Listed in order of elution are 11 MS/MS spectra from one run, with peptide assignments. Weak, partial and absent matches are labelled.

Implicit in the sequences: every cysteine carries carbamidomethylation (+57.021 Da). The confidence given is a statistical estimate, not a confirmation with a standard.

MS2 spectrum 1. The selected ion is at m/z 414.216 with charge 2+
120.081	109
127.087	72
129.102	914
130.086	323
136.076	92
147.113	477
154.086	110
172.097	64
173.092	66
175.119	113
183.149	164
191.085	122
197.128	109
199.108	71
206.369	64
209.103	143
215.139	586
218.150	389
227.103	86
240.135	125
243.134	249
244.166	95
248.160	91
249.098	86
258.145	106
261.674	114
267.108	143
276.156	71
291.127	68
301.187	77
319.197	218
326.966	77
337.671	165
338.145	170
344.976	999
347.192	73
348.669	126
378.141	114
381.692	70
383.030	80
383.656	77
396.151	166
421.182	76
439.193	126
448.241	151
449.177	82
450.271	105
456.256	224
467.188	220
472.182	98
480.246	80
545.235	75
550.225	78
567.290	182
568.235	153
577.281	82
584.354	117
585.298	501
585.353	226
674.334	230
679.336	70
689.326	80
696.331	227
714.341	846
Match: EHEAITK
Match probability: 90%
Calculated monoisotopic mass: 826.4185 Da
Cleavages seen: 5 of 6
Protein's organism: Homo sapiens
Stretches of unproven order: E1-H2
Annotated peaks: 147.11 y1, 248.16 y2, 267.11 b2, 396.15 b3, 467.19 b4, 129.10 y1-H2O, 130.09 y1-NH3, 249.10 b2-H2O, 378.14 b3-H2O, 449.18 b4-H2O, 439.19 a4
Apparently also in the isolation window: QKPITPETAEK (3+, m/z 414.56): 276.16 y2, 347.19 y3, 448.24 y4, 577.28 y5, 674.33 y6

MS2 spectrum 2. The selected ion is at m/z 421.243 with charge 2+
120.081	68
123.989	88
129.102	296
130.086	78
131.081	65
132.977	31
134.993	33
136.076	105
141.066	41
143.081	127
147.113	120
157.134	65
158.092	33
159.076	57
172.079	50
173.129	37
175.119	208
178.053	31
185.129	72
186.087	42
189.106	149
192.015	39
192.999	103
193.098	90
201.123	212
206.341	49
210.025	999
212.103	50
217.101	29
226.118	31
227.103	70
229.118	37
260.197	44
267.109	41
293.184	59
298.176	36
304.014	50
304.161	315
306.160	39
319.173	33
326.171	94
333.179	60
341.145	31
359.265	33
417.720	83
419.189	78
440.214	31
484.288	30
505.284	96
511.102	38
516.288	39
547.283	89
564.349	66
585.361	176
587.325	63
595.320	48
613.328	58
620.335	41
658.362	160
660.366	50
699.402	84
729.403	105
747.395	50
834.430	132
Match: AANPEVLK
Match probability: 90%
Calculated monoisotopic mass: 840.4705 Da
Cleavages seen: 5 of 7
Protein's organism: Homo sapiens
Stretches of unproven order: P4-E5
Annotated peaks: 147.11 y1, 260.20 y2, 359.27 y3, 585.36 y5, 293.18 y5 2+, 699.40 y6, 143.08 b2, 129.10 y1-H2O, 130.09 y1-NH3

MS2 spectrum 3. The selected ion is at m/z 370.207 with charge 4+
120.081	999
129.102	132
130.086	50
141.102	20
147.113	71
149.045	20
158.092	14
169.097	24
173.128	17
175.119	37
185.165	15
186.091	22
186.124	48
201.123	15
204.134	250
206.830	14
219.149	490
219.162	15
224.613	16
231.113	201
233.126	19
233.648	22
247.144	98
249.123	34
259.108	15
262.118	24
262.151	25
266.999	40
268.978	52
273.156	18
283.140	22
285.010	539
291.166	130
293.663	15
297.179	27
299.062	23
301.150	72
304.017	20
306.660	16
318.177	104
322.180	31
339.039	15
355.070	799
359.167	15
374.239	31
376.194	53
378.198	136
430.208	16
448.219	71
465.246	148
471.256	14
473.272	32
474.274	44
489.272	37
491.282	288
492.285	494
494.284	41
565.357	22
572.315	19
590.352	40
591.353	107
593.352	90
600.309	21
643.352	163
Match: RHTVVLEGPDGIGK
Match probability: 90%
Calculated monoisotopic mass: 1476.8049 Da
Cleavages seen: 7 of 13
Protein's organism: Homo sapiens
Stretches of unproven order: R1-V4, L6-G8, G11-I12
Annotated peaks: 147.11 y1, 204.13 y2, 374.24 y4, 489.27 y5, 293.66 y6 2+, 494.28 b4, 593.35 b5, 297.18 b5 2+, 129.10 y1-H2O, 130.09 y1-NH3, 186.12 y2-H2O, 471.26 y5-H2O, 565.36 a5

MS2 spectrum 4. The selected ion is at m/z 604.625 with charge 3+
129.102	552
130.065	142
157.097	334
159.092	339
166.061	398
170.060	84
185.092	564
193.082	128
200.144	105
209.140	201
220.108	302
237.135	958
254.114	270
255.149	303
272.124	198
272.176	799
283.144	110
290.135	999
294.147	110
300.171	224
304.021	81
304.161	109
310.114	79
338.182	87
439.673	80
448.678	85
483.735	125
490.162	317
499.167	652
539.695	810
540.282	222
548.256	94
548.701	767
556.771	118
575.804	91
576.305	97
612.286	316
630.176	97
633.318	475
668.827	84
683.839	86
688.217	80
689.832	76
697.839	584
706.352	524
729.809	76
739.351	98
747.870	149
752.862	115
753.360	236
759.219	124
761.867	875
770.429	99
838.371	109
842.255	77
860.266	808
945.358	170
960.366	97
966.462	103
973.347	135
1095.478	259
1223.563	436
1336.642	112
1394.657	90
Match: WLKGERPGPEDEQPSS
Match probability: 90%
Calculated monoisotopic mass: 1810.8486 Da
Cleavages seen: 7 of 15
Protein's organism: Homo sapiens
Stretches of unproven order: W1-L2, K3-R6, P7-E10
Annotated peaks: 193.08 y2, 290.14 y3, 300.17 b2, 770.43 b6, 575.80 b10 2+, 633.32 b11 2+, 697.84 b12 2+, 761.87 b13 2+, 272.12 y3-H2O, 752.86 b13-H2O 2+, 753.36 b13-NH3 2+, 272.18 a2, 159.09 imm(W), 576.31 b10 2+ 13C

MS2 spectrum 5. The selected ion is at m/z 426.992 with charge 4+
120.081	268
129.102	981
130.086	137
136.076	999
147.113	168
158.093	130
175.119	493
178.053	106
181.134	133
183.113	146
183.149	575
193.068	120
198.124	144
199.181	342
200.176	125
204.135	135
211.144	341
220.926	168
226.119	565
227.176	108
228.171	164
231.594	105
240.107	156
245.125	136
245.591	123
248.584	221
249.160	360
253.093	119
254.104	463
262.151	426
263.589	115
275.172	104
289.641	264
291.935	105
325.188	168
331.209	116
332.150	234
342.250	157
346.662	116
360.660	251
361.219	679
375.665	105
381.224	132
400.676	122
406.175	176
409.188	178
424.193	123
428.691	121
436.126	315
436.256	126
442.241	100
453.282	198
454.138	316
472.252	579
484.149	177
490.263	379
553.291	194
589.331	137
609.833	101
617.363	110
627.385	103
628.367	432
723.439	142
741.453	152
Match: LYPLIHDVHTQLAGK
Match probability: 90%
Calculated monoisotopic mass: 1703.9359 Da
Cleavages seen: 6 of 14
Protein's organism: Homo sapiens
Stretches of unproven order: L1-L4, H6-H9, T10-L12
Annotated peaks: 147.11 y1, 204.14 y2, 275.17 y3, 617.36 y6, 553.29 y10 2+, 609.83 y11 2+, 129.10 y1-H2O, 130.09 y1-NH3, 249.16 a2, 136.08 imm(Y)

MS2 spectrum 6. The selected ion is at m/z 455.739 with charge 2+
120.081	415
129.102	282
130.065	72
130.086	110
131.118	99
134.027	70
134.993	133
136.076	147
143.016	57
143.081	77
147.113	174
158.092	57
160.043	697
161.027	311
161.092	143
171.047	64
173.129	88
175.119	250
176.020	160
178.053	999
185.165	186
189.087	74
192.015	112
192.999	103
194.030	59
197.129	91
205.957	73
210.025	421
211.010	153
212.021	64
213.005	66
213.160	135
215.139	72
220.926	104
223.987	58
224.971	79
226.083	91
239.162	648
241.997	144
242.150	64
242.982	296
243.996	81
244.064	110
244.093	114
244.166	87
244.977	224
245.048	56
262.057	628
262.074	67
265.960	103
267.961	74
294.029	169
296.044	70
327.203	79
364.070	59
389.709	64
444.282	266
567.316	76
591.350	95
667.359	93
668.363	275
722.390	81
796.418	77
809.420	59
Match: TSMFPSLK
Match probability: 90%
Calculated monoisotopic mass: 909.4630 Da
Cleavages seen: 5 of 7
Protein's organism: Homo sapiens
Stretches of unproven order: P5-L7
Annotated peaks: 147.11 y1, 444.28 y4, 591.35 y5, 722.39 y6, 809.42 y7, 189.09 b2, 129.10 y1-H2O, 130.09 y1-NH3, 161.09 a2, 120.08 imm(F)

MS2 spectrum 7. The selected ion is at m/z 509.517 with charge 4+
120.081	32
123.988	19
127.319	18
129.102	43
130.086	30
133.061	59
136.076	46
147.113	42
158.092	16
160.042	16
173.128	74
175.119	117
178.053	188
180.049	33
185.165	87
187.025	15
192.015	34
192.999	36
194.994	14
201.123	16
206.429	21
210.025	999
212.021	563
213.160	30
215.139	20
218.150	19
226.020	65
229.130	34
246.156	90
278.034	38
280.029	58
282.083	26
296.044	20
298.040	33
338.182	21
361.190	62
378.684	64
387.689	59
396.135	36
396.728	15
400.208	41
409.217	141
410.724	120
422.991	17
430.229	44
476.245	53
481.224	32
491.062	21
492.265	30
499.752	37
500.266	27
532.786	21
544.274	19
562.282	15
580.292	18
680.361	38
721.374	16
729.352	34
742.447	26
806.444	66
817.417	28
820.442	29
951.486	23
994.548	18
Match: NRHEIAVMLLEGGANPDAK
Match probability: 90%
Calculated monoisotopic mass: 2034.0317 Da
Cleavages seen: 9 of 18
Protein's organism: Homo sapiens
Stretches of unproven order: N1-A6, L10-E11, G12-A14, P16-D17
Annotated peaks: 147.11 y1, 218.15 y2, 430.23 y4, 544.27 y5, 729.35 y8, 721.37 b6, 361.19 b6 2+, 820.44 b7, 410.72 b7 2+, 951.49 b8, 476.25 b8 2+, 532.79 b9 2+, 129.10 y1-H2O, 130.09 y1-NH3, 201.12 y2-NH3

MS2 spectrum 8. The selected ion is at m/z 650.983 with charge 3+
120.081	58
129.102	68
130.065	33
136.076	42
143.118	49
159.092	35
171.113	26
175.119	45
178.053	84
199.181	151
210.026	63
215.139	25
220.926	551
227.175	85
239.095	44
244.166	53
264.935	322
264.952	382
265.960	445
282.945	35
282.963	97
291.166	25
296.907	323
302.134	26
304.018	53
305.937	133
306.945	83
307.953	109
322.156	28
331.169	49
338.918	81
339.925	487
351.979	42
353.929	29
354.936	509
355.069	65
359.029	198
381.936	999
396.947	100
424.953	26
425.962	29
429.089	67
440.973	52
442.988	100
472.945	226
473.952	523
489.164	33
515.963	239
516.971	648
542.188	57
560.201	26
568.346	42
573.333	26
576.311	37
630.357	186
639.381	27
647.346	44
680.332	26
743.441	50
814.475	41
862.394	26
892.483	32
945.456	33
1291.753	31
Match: GVNSSDPVLCFQATQTAR
Match probability: 60%
Next best: another sequence or form, 40%
Annotated peaks: 175.12 y1, 576.31 y5, 647.35 y6, 129.10 a2, 120.08 imm(F)

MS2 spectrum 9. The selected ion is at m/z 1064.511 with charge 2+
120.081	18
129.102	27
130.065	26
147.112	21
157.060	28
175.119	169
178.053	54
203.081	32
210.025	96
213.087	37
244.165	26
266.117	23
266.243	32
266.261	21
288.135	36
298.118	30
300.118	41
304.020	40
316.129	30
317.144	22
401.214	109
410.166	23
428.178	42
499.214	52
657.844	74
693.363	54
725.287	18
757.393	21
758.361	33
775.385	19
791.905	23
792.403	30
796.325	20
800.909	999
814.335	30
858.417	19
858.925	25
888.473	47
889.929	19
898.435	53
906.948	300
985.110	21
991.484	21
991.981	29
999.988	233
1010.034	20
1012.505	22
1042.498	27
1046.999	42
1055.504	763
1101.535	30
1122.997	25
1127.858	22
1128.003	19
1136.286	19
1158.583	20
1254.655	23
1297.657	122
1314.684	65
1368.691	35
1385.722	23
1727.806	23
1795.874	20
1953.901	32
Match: EWPDSQAPVTEIMSRPER
Match probability: 99%
Calculated monoisotopic mass: 2127.0055 Da
Cleavages seen: 11 of 17
Protein's organism: Homo sapiens
Stretches of unproven order: P8-E11, M13-R15, P16-E17
Annotated peaks: 175.12 y1, 401.21 y3, 775.39 y6, 888.47 y7, 1314.68 y11, 657.84 y11 2+, 1385.72 y12, 693.36 y12 2+, 757.39 y13 2+, 800.91 y14 2+, 858.42 y15 2+, 906.95 y16 2+, 999.99 y17 2+, 316.13 b2, 814.34 b7, 1727.81 b15, 1953.90 b17, 758.36 y6-NH3, 1101.54 y9-NH3, 1297.66 y11-NH3, 1368.69 y12-NH3, 791.91 y14-H2O 2+, 1795.87 y16-NH3, 898.44 y16-NH3 2+, 298.12 b2-H2O, 725.29 b6-H2O, 796.33 b7-H2O, 288.14 a2, 1055.50 p-H2O 2+, 213.09 internal PD, 300.12 internal PDS, 428.18 internal PDSQ, 499.21 internal PDSQA, 792.40 y14-H2O 2+ 13C, 858.93 y15 2+ 13C

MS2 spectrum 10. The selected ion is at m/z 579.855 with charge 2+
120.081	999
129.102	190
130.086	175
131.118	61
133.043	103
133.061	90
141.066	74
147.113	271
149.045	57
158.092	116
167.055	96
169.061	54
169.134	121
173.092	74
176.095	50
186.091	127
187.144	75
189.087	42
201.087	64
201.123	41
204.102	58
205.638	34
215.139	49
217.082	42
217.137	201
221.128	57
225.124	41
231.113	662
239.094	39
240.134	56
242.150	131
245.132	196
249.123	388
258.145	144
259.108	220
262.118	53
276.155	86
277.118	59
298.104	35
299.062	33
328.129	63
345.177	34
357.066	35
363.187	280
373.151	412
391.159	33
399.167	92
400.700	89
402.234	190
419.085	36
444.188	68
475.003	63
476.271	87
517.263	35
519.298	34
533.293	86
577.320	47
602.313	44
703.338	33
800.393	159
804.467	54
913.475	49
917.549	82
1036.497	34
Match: LQIATLLQMK
Match probability: 90%
Calculated monoisotopic mass: 1157.6842 Da
Cleavages seen: 4 of 9
Protein's organism: Homo sapiens
Stretches of unproven order: L1-Q2, A4-L6, L7-M9
Annotated peaks: 147.11 y1, 519.30 y4, 804.47 y7, 917.55 y8, 242.15 b2, 129.10 y1-H2O, 130.09 y1-NH3, 225.12 b2-NH3
Apparently also in the isolation window: IMLPWDPTGK (2+, m/z 579.31): 245.13 b2, 402.23 y4, 517.26 y5, 703.34 y6, 800.39 y7, 913.48 y8

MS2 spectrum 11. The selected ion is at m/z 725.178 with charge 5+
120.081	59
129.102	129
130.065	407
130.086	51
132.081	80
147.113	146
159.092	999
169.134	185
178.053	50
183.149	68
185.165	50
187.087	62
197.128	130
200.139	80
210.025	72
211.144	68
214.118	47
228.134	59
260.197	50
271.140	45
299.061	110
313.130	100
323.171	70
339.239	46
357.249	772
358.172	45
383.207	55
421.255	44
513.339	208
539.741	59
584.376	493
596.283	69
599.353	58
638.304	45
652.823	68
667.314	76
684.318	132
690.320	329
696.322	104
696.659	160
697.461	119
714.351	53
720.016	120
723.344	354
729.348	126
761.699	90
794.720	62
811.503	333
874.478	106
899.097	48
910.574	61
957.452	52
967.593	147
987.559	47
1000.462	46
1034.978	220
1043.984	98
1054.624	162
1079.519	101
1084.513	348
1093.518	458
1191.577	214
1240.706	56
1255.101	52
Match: LGIHSESCHGLILGEHGDSSVPVWSGVNIAGVPLK
Match probability: 99%
Calculated monoisotopic mass: 3620.8410 Da
Cleavages seen: 20 of 34
Protein's organism: Homo sapiens
Stretches of unproven order: L1-H4, S5-G10, L13-D18, G31-V32
Annotated peaks: 147.11 y1, 260.20 y2, 357.25 y3, 513.34 y5, 584.38 y6, 697.46 y7, 811.50 y8, 910.57 y9, 967.59 y10, 1054.62 y11, 1240.71 y12, 421.26 b4, 539.74 b10 2+, 596.28 b11 2+, 652.82 b12 2+, 638.30 b18 3+, 1000.46 b19 2+, 667.31 b19 3+, 1043.98 b20 2+, 696.32 b20 3+, 1093.52 b21 2+, 729.35 b21 3+, 761.70 b22 3+, 794.72 b23 3+, 129.10 y1-H2O, 130.09 y1-NH3, 339.24 y3-H2O, 1034.98 b20-H2O 2+, 1084.51 b21-H2O 2+, 169.13 internal VP-CO, 183.15 internal PL-CO, 197.13 internal VP, 200.14 internal NI-CO, 211.14 internal PL, 214.12 internal VN, 228.13 internal NI, 271.14 internal GVN, 358.17 internal SGVN, 383.21 internal PVW, 159.09 imm(W), 696.66 b20 3+ 13C

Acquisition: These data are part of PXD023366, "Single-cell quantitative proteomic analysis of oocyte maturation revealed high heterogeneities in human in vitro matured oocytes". Sample from Homo sapiens. Sample details: material: oocyte (single cell); time: metaphase II; treatment: in vitro maturation. Cleaved with trypsin. Spectra were acquired by HCD fragmentation; the instrument was Q Exactive HF.